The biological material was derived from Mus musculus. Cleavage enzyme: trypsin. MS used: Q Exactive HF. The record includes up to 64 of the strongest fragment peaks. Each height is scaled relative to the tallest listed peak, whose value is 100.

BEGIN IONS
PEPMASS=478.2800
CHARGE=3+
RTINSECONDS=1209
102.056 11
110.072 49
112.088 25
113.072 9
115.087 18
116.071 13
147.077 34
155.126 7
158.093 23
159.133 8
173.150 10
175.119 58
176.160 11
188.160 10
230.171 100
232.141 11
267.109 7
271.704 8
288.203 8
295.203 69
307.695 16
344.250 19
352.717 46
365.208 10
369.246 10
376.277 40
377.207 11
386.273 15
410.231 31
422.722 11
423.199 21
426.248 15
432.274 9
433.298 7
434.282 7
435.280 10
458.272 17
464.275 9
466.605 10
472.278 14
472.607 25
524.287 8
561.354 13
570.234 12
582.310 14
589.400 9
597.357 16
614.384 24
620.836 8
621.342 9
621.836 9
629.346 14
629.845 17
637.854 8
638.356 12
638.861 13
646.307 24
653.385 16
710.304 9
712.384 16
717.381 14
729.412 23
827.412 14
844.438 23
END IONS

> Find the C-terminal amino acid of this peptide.
Arginine (R)

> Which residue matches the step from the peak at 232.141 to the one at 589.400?
The gap is 357.259, which matches lysine (K) with a TMT 6/10/11-plex tag, residue mass 357.258.

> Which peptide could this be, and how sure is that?
[+229.1629]-RIDDDK[+229.1629]GR
Assignment confidence: 90%
Lower-ranked matches: n/a

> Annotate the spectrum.
R-17 immonium 112.088 | y1-17 158.093 | y1 175.119 | intact tag 230.171 | y2 232.141 | y3(2+) 295.203 | b3(2+) 307.695 | y4(2+) 352.717 | b4(2+) 365.208 | b1 386.273 | y5(2+) 410.231 | b5(2+) 422.722 | prec-18(3+) 472.278 | prec-17(3+) 472.607 | y7(2+) 524.287 | y3 589.400 | b3-17 597.357 | b3 614.384 | b4-17 712.384 | b4 729.412 | b5-17 827.412 | b5 844.438